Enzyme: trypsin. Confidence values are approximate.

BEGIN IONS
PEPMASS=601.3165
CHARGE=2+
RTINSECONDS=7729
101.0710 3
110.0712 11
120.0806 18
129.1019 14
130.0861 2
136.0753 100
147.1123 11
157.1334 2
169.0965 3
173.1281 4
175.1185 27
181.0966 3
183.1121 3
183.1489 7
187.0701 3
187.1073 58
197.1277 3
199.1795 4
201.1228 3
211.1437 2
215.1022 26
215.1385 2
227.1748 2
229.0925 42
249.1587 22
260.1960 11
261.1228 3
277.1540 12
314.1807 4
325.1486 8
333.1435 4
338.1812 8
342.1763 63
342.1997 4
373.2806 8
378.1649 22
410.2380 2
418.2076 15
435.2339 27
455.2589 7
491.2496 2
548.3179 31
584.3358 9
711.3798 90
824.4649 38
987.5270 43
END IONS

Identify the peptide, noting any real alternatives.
{"DVYLYLPYR": "confident"}

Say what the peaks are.
- 136.0753: imm Y
- 711.3798: y5
- 187.1073: a2
- 987.5270: y7
- 824.4649: y6
- 548.3179: y4
- 435.2339: y3
- 175.1185: y1
- 215.1022: b2
- 249.1587: int YL-CO
- 378.1649: b3
- 418.2076: y3-NH3
- 277.1540: int YL
- 338.1812: y2
- 183.1489: int LP-CO
- 261.1228: int PY
- 491.2496: b4
- 211.1437: int LP

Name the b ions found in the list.
b2, b3 and b4.